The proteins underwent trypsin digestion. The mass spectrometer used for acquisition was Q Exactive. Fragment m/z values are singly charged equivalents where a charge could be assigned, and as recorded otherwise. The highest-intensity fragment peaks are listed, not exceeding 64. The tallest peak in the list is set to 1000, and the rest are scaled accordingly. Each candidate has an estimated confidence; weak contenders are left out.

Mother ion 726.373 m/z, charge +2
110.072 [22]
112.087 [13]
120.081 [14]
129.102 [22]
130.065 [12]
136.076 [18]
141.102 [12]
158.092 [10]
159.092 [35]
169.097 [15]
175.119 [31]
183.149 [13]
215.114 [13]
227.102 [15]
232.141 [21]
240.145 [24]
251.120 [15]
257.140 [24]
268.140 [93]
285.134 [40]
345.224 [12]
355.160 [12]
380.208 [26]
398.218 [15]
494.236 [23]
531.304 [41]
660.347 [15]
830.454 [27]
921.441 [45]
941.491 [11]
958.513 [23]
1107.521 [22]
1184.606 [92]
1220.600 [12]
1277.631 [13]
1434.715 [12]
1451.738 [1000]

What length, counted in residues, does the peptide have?
The peptide has 12 residues.

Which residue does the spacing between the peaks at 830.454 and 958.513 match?
That is a gap of 128.059, so it matches glutamine (Q) (residue mass 128.059).

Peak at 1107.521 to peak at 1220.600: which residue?
The gap equals 113.079 and corresponds to leucine or isoleucine (L/I), which has a residue mass of 113.084.

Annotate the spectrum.
p at 1451.738 | b2 at 268.140 | y10 at 1184.606 | b8 at 921.441 | y4 at 531.304 | W immonium at 159.092 | y1 at 175.119 | y7 at 830.454 | a2 at 240.145 | b4 at 494.236 | y8 at 958.513 | b9 at 1107.521 | y2 at 232.141 | y5 at 660.347 | R-NH3 immonium at 112.087 | b11 at 1277.631 | y2-NH3 at 215.114 | y3 at 345.224 | internal-PEQ at 355.160 | b10 at 1220.600 | y8-NH3 at 941.491 | y1-NH3 at 158.092

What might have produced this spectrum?
* (-17.03)-QRPEQGLEWIGR (prob. 99%)

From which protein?
VDJ complex (A0NA69), residues 58 to 69 (other genes whose proteins hold it: 39).

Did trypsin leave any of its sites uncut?
None present.